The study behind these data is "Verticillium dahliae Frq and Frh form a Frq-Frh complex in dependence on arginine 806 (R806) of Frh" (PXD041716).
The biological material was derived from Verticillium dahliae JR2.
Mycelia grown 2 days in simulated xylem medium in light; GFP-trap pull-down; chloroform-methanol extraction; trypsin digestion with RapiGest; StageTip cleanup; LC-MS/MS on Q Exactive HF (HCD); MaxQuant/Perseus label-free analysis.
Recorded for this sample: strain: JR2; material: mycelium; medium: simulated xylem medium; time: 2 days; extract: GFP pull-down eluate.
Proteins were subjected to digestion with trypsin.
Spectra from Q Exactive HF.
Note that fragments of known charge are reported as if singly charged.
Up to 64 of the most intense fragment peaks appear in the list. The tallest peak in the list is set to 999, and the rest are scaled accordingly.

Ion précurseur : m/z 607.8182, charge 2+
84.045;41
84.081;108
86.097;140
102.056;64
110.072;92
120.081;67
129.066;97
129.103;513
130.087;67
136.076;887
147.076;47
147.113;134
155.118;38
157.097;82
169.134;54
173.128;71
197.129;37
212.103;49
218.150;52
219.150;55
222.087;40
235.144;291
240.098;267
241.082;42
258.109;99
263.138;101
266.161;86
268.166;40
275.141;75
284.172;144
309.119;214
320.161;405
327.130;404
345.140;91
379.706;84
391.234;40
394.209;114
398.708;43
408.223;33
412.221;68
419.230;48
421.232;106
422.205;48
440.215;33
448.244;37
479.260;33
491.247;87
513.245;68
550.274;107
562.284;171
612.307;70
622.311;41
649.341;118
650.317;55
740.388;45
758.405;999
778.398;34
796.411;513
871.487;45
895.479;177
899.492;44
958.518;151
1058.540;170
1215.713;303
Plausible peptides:
* GVYVFVEHHK | 99%
Calculated monoisotopic mass: 1213.6244 Da
Mass error: -2.1 ppm
Intensity explained: 51%
Residues whose order the peaks leave open: G1-V2
Peak annotations: 147.113 is y1+, 284.172 is y2+, 421.232 is y3+, 550.274 is y4+, 649.341 is y5+, 796.411 is y6+, 398.708 is y6++, 895.479 is y7+, 448.244 is y7++, 1058.540 is y8+, 157.097 is b2+, 320.161 is b3+, 419.230 is b4+, 130.087 is y1-NH3+, 266.161 is y2-H2O+, 778.398 is y6-H2O+, 129.103 is a2+, 391.234 is a4+, 235.144 is internal VY-CO, 263.138 is internal VY, 513.245 is internal FVEH, 84.045 is imm(E-H2O), 84.081 is imm(K-NH3), 102.056 is imm(E), 110.072 is imm(H), 120.081 is imm(F), 136.076 is imm(Y)